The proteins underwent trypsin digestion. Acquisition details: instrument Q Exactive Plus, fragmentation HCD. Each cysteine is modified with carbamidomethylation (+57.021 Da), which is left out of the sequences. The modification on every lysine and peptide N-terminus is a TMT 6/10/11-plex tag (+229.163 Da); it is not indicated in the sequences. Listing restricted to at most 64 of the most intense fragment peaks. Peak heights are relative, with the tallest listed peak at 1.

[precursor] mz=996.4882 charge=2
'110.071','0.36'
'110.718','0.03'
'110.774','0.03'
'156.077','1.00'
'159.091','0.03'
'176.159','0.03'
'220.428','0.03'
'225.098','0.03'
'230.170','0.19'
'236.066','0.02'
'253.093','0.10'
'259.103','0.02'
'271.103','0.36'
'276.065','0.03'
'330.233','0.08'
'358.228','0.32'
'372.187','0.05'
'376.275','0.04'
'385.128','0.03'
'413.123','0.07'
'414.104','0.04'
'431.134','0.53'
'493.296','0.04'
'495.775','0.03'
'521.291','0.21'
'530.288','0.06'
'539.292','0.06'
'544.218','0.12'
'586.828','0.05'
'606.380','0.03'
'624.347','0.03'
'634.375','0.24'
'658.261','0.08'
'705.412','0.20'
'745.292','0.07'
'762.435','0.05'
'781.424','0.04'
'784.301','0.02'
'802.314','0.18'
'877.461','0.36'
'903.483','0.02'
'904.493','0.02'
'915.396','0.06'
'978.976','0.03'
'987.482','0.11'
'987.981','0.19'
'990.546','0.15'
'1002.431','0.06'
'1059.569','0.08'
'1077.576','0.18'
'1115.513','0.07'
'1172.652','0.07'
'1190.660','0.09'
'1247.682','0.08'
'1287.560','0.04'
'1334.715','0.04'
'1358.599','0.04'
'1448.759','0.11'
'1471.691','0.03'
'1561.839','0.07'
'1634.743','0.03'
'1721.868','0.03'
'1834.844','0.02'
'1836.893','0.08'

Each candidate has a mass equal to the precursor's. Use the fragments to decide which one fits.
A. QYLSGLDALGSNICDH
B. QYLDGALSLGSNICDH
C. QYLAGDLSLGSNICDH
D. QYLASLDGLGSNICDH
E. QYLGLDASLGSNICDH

Candidate C. Matching b and y ions: 22 for A, 26 for B, 29 for C, 24 for D and 24 for E.

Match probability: 99%
Peaks accounted for:
y1: 156.08
y2: 271.10
y3: 431.13
y4: 544.22
y5: 658.26
y6: 745.29
y7: 802.31
y8: 915.40
y9: 1002.43
y10: 1115.51
y12: 1287.56
y13: 1358.60
y14: 1471.69
y15: 1634.74
b1: 358.23
b2: 521.29
b3: 634.38
b4: 705.41
b5: 762.44
b6: 877.46
b7: 990.55
b8: 1077.58
b9: 1190.66
b10: 1247.68
b11: 1334.72
b12: 1448.76
b13: 1561.84
b14: 1721.87
b15: 1836.89
y2-H2O: 253.09
y3-H2O: 413.12
y7-H2O: 784.30
b8-H2O: 1059.57
b9-H2O: 1172.65
a1: 330.23
a2: 493.30
a3: 606.38
precursor-H2O++: 987.48
precursor-NH3++: 987.98
int. GSN: 259.10
int. CD: 276.07
int. LGSN: 372.19
immonium H: 110.07
cleaved tag: 230.17